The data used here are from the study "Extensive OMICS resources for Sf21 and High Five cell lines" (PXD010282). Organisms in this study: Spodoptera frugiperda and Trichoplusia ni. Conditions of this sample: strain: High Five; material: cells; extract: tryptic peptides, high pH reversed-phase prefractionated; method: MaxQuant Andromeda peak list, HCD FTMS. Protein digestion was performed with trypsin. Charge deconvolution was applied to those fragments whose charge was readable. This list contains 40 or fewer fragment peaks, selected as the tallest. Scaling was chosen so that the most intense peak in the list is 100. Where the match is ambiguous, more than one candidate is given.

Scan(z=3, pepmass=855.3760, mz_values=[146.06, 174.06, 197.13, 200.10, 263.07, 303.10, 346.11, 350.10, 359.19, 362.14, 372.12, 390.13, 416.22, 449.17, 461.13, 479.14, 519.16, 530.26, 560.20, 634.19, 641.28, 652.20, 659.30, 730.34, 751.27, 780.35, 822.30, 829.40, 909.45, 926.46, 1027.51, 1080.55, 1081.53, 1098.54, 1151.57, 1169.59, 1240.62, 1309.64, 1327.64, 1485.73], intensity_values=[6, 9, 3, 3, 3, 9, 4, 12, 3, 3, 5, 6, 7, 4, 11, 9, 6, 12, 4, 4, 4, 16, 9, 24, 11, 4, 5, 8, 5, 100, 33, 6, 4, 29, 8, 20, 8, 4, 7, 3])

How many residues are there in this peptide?
A total of 25 residues.

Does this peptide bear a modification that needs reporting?
Yes. Reportable: acetylation on the N-terminus and oxidation on M4.

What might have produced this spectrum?
[+42.0106]-MESM[+15.9949]DVAQEGTSAAATPVAENGPDK
P(correct): 99%

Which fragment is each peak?
359.19 = y3; 416.22 = y4; 530.26 = y5; 659.30 = y6; 730.34 = y7; 829.40 = y8; 926.46 = y9; 1027.51 = y10; 1098.54 = y11; 1169.59 = y12; 1240.62 = y13; 1327.64 = y14; 1485.73 = y16; 174.06 = b1; 303.10 = b2; 390.13 = b3; 652.20 = b5; 751.27 = b6; 822.30 = b7; 641.28 = y6-H2O; 909.45 = y9-NH3; 1081.53 = y11-NH3; 1151.57 = y12-H2O; 1309.64 = y14-H2O; 372.12 = b3-H2O; 519.16 = b4-H2O; 634.19 = b5-H2O; 146.06 = a1; 362.14 = a3; 197.13 = int(PV); 200.10 = int(AQ); 263.07 = int(M[+15.9949]D); 350.10 = int(SM[+15.9949]D); 449.17 = int(SM[+15.9949]DV); 479.14 = int(ESM[+15.9949]D)

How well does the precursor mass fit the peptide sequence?
The calculated m/z comes out at 855.3757, for an error of +0.3 ppm.

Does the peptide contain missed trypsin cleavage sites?
There are none.

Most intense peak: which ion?
Peak m/z 926.46 -> y9: the last 9 residues (PVAENGPDK), charge 1+.

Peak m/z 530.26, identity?
You are looking at y5 at m/z 530.26, which corresponds to the last 5 residues (NGPDK), charge 1+.